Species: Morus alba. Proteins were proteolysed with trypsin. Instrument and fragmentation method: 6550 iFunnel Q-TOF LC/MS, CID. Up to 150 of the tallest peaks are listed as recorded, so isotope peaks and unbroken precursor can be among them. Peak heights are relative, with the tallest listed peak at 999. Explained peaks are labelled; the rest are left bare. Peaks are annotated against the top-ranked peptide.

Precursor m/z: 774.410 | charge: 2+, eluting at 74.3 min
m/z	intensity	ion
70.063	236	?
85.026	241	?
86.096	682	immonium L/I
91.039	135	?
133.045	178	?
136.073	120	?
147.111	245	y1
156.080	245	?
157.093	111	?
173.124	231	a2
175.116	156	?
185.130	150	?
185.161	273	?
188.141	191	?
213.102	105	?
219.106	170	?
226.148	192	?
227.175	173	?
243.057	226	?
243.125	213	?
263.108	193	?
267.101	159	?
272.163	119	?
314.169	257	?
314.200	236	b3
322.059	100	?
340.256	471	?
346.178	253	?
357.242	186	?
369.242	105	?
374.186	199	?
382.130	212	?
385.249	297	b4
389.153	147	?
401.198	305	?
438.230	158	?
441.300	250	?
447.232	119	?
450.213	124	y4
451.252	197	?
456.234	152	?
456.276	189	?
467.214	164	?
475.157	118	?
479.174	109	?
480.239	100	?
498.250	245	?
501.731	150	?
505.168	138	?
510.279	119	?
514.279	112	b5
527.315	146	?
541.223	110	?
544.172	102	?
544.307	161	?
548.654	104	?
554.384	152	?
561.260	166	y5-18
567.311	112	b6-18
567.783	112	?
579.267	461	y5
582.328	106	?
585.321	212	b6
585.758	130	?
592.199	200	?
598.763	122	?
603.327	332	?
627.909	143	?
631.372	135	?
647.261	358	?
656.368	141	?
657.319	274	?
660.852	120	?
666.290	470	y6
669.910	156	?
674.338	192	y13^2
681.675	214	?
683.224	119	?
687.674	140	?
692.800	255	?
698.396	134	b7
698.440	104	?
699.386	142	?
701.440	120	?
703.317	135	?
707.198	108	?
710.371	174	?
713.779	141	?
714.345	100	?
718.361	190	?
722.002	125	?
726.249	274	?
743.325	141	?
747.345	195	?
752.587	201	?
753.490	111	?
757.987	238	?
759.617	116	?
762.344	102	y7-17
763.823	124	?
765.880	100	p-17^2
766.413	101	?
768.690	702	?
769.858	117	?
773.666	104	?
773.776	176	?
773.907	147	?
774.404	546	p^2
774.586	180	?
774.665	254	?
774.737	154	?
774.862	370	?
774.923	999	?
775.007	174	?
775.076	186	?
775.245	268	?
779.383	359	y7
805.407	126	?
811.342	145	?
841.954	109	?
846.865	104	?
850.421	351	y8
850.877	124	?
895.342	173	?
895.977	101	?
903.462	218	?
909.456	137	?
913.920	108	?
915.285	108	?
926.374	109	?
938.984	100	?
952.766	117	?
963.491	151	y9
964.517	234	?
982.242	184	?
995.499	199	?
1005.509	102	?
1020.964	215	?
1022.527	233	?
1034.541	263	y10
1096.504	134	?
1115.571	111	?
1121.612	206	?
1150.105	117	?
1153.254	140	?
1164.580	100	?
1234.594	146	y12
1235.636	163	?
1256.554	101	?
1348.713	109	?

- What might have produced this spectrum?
  LSLAEALAISEESSK
Probability correct: 0.99
Probable co-eluting peptide: VTLNVYDLSQGLAR (2+), giving y1 175.116, b5 527.315, b7 805.407, y9 1022.527, y11 1235.636, y12 1348.713